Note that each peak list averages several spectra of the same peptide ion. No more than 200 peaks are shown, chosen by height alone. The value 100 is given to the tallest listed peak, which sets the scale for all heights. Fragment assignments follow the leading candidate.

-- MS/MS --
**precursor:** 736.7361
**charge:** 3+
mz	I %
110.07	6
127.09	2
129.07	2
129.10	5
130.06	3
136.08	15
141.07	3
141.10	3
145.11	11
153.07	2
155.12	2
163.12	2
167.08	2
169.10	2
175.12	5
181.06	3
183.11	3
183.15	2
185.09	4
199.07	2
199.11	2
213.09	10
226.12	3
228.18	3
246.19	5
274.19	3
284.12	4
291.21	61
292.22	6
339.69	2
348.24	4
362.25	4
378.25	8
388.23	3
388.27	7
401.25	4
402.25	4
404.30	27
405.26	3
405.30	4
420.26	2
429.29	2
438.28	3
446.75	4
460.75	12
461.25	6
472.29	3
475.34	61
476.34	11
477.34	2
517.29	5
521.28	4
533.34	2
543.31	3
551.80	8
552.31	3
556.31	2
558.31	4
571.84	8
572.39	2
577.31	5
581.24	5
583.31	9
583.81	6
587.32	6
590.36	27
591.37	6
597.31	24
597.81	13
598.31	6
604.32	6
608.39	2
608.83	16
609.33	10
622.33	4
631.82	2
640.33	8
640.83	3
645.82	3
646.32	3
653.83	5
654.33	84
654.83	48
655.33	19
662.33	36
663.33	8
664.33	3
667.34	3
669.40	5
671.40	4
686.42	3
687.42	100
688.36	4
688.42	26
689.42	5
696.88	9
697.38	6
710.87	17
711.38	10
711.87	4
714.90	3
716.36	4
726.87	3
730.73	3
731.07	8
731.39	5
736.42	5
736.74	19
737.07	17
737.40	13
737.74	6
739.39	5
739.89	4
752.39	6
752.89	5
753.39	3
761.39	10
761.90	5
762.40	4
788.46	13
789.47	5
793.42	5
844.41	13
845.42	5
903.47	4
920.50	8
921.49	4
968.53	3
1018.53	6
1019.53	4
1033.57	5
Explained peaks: 145.11 [cleaved tag]; 185.09 [int. PD-28]; 199.11 [int. TP]; 213.09 [int. PD]; 274.19 [y1-17]; 284.12 [int. PDA]; 291.21 [y1]; 292.22 [y1 isotope]; 339.69 [b4^2+]; 404.30 [y2]; 405.30 [y2 isotope]; 460.75 [b6^2+]; 461.25 [b6^2+ isotope]; 475.34 [y3]; 476.34 [y3 isotope]; 477.34 [y3 2nd isotope]; 517.29 [b7^2+]; 590.36 [y4]; 591.37 [y4 isotope]; 597.31 [b8^2+]; 597.81 [b8^2+ isotope]; 598.31 [b8^2+ 2nd isotope]; 645.82 [b9-17^2+]; 646.32 [b9-17^2+ isotope]; 654.33 [b9^2+]; 654.83 [b9^2+ isotope]; 655.33 [b9^2+ 2nd isotope]; 669.40 [y5-18]; 687.42 [y5]; 688.42 [y5 isotope]; 689.42 [y5 2nd isotope]; 710.87 [b10^2+]; 711.38 [b10^2+ isotope]; 711.87 [b10^2+ 2nd isotope]; 730.73 [precursor-18^3+]; 731.07 [precursor-18^3+ isotope]; 731.39 [precursor-18^3+ 2nd isotope]; 736.74 [precursor^3+]; 737.07 [precursor^3+ isotope]; 737.40 [precursor^3+ 2nd isotope]; 737.74 [precursor^3+ 3rd isotope]; 752.39 [b11-18^2+]; 752.89 [b11-18^2+ isotope]; 753.39 [b11-18^2+ 2nd isotope]; 761.39 [b11^2+]; 761.90 [b11^2+ isotope]; 762.40 [b11^2+ 2nd isotope]; 788.46 [y6]; 789.47 [y6 isotope]; 903.47 [b6-17]; 920.50 [b6]; 1033.57 [b7]
Assignment: [+144.1021]-EFTRLEIC[+57.0215]NLTPDALK[+144.1021] (99%)
Modified residues: an iTRAQ 4-plex tag on the N-terminus, carbamidomethylation on C8 and an iTRAQ 4-plex tag on K16
Theoretical neutral mass: 2207.1864 Da
Matched intensity: 67%
Bond coverage: 11 of 15
Stretches of unproven order: E1-R4, L5-E6

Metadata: The sample comes from Plasmodium falciparum. Fragmentation | HCD.